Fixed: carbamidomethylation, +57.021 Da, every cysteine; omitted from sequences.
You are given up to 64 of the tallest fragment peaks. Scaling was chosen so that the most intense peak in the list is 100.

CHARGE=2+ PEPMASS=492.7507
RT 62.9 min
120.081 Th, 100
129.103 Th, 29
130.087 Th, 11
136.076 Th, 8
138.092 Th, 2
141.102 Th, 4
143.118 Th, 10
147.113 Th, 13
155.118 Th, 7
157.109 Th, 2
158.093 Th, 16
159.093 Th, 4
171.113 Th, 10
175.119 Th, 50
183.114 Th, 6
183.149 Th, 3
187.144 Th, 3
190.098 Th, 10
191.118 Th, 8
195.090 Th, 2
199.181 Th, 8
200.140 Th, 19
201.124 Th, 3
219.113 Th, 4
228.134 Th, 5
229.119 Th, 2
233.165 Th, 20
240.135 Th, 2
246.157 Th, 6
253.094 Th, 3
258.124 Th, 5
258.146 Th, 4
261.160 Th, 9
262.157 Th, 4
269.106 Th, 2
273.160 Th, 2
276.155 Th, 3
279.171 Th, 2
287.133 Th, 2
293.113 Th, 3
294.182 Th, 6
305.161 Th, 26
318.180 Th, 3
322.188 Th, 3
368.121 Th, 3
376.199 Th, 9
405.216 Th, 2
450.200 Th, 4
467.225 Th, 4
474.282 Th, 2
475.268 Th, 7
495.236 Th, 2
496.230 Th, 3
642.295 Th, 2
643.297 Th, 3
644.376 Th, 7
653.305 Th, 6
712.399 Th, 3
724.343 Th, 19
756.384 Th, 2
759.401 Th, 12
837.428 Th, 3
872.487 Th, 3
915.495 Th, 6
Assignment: FLAWYER - 0.98
Modified residues: none
Chemical formula: C49H65N11O11
Calculated monoisotopic mass: 983.4865 Da
Mass error: +0.4 ppm
Explained intensity: 47%
Source protein: Ribonuclease BN-like family protein (TDE_0150, Q73RD9)
Location: 11-17
Organism: Treponema denticola
Order not shown by the fragments: Y5-E6
Peak identities: 120.081 [F immonium], 136.076 [Y immonium], 157.109 [y1-H2O], 158.093 [y1-NH3], 159.093 [W immonium], 175.119 [y1], 233.165 [a2], 258.124 [int(AW)], 261.160 [b2], 287.133 [y2-NH3], 293.113 [int(YE)], 450.200 [y3-NH3], 467.225 [y3], 653.305 [y4], 724.343 [y5], 837.428 [y6]

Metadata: The sample was sourced from Treponema denticola ATCC 35405. Sample conditions: strain: ATCC 35405. Peptides were generated by digestion with trypsin. Spectra were recorded on Q Exactive using HCD fragmentation.